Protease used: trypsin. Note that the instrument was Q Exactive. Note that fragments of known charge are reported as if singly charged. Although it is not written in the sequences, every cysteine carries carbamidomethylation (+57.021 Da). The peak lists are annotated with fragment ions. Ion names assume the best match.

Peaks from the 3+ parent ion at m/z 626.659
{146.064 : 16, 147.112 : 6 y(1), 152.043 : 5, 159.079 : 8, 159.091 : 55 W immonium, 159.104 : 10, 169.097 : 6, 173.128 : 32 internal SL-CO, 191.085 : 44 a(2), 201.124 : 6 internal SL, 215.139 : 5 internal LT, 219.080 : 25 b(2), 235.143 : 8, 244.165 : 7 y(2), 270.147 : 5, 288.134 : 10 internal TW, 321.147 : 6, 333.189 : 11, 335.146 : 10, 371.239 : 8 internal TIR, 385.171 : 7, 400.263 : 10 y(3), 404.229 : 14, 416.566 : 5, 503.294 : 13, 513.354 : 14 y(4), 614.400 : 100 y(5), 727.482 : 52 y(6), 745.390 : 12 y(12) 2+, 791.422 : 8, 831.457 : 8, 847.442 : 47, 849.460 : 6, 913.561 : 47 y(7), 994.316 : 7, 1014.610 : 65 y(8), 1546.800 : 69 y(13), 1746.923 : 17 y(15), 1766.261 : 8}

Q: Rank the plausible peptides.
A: MSLGN[Deamidated]CSLTWITIRPK
Estimated confidence: very likely, 95%
Close rivals: none close

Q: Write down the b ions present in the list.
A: b2.

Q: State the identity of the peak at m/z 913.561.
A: m/z 913.561 is labelled y(7), which refers to the last 7 residues (WITIRPK), charge 1+.

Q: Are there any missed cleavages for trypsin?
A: No.

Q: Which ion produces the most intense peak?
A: Peak m/z 614.400 -> y(5): the last 5 residues (TIRPK), charge 1+.